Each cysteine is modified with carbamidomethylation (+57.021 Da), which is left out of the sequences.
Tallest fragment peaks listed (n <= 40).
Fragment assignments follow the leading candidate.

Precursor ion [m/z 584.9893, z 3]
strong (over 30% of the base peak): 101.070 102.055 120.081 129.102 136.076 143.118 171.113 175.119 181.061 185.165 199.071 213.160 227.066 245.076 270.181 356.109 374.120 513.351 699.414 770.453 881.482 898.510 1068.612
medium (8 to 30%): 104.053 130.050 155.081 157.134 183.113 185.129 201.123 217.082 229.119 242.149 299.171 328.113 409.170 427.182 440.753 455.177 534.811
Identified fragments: {"175.12": "y1 +R", "513.35": "y4 +PLK", "699.41": "y6 +DA", "770.45": "y7 +A", "898.51": "y8 +Q", "1068.61": "y10 +GL", "534.81": "y10^2", "245.08": "b2 +ED", "374.12": "b3 +E", "881.48": "y8-NH3", "440.75": "y8-H2O^2", "227.07": "b2-H2O", "356.11": "b3-H2O", "455.18": "b4-H2O", "102.06": "a1", "217.08": "a2", "143.12": "internal-GL-CO", "171.11": "internal-GL", "185.17": "internal-VI-CO", "201.12": "internal-EV-CO", "213.16": "internal-VI", "229.12": "internal-EV", "242.15": "internal-LQ", "270.18": "internal-IVG", "299.17": "internal-GLQ", "101.07": "immonium Q"}
Peptide call: EDEVIVGLQADAPLKR, 0.99
PTMs: none | Formula: C76H129N21O26 | Monoisotopic mass: 1751.9418 Da | Precursor mass error: +2.5 ppm | Explained intensity: 78% | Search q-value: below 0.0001 | Protein match: Formate acetyltransferase (pflB, A0AAE6IX37) | Protein positions: 88-103 | Observed mass: 1751.946 Da | Residues the ladder does not order: E1-D2, V4-V6, G7-L8, D11-A12, P13-K15

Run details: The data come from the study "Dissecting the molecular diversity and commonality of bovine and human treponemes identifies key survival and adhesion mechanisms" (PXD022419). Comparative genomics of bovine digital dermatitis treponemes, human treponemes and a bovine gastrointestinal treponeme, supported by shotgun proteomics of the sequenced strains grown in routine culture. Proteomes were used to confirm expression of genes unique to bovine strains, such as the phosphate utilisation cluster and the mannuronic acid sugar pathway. Sample details: material: cell pellet. The digest was prepared with trypsin. The instrument in this experiment was Q Exactive.